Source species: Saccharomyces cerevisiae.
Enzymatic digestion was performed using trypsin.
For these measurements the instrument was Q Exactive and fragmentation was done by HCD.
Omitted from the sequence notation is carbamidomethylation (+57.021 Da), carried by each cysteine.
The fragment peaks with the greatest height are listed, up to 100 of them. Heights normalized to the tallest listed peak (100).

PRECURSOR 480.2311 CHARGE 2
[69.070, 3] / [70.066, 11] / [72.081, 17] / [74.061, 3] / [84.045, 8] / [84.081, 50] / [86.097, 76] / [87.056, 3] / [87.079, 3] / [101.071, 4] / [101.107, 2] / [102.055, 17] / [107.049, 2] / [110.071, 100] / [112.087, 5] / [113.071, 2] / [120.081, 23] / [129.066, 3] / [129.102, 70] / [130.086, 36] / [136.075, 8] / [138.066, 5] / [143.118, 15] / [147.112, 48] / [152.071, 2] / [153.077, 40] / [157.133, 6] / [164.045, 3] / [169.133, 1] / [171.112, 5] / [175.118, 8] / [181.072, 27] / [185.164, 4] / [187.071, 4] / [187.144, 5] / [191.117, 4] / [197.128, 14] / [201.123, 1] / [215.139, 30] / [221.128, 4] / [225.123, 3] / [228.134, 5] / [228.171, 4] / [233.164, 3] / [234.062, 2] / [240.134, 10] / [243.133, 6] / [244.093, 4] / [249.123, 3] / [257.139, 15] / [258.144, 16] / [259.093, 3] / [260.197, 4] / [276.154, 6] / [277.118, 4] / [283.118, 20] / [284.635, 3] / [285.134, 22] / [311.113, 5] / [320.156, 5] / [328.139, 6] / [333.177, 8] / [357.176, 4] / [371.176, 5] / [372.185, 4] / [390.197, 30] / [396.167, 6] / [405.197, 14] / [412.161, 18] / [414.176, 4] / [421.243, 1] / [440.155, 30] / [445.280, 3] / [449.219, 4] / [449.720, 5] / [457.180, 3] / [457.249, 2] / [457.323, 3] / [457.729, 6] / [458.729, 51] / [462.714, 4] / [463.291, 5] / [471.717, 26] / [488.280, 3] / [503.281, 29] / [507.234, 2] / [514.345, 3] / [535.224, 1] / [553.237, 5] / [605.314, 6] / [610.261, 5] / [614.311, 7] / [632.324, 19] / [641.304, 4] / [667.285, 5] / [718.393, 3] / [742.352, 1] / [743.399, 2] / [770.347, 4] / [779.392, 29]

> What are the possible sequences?
(+43.01)-HFELGGEK
P(correct): 90%

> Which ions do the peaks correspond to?
84.045 E-H2O immonium | 84.081 K-NH3 immonium | 86.097 L/I immonium | 101.107 K immonium | 102.055 E immonium | 110.071 H immonium | 120.081 F immonium | 129.102 y1-H2O | 130.086 y1-NH3 | 143.118 int LG-CO | 147.112 y1 | 153.077 a1 | 171.112 int LG | 181.072 b1 | 187.071 int GE | 215.139 int EL-CO | 225.123 int EL-H2O | 228.134 int LGG | 243.133 int EL | 244.093 int GGE | 249.123 int FE-CO | 258.144 y2-H2O | 276.154 y2 | 277.118 int FE | 328.139 b2 | 333.177 y3 | 357.176 int ELGG | 372.185 y4-H2O | 390.197 y4 | 457.180 b3 | 471.717 parent-NH3^2+ | 503.281 y5 | 614.311 y6-H2O | 632.324 y6 | 779.392 y7

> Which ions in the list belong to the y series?
y1, y2, y3, y4, y5, y6 and y7.

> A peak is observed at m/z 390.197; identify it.
For m/z 390.197, the assignment is y4: the last 4 residues (GGEK), charge 1+.